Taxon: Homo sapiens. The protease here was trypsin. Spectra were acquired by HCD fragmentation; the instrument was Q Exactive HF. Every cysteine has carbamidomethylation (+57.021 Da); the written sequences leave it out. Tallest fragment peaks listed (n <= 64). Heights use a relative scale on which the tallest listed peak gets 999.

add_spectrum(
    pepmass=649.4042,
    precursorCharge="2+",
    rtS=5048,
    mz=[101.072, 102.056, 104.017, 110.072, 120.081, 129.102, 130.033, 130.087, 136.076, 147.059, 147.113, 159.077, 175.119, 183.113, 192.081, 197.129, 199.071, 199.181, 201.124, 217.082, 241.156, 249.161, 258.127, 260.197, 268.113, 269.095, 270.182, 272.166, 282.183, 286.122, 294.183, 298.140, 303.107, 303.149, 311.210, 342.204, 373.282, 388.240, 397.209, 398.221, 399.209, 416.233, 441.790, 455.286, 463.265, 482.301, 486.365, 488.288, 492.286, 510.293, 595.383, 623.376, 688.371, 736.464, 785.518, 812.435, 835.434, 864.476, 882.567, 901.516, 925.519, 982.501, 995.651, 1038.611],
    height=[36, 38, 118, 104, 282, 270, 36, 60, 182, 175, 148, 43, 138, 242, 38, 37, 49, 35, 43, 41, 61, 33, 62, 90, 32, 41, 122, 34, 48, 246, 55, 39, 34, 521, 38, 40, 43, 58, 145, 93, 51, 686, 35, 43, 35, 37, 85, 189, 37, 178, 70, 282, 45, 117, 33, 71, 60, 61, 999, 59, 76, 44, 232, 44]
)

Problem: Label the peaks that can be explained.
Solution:
147.113 → y_1 +K
260.197 → y_2 +I
373.282 → y_3 +L
486.365 → y_4 +L
785.518 → y_7 +ALD
882.567 → y_8 +P
441.790 → y_8++
995.651 → y_9 +I
303.149 → b_2 +CK(+14.02)
416.233 → b_3 +I
812.435 → b_7
925.519 → b_8 +L
463.265 → b_8++
1038.611 → b_9 +L
129.102 → y_1-H2O
130.087 → y_1-NH3
286.122 → b_2-NH3
398.221 → b_3-H2O
399.209 → b_3-NH3
388.240 → a_3
282.183 → IPA internal
342.204 → LDL internal
397.209 → PALD internal
455.286 → LDLL internal
510.293 → PALDL internal
623.376 → PALDLL internal

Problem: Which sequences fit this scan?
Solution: CK(+14.02)IPALDLLIK, 0.90

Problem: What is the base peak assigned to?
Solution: The peak at m/z 882.567 comes from y_8, that is, the last 8 residues (PALDLLIK), charge 1+.

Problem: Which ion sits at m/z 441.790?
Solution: The identity of the m/z 441.790 peak is y_8++: the last 8 residues (PALDLLIK), charge 2+.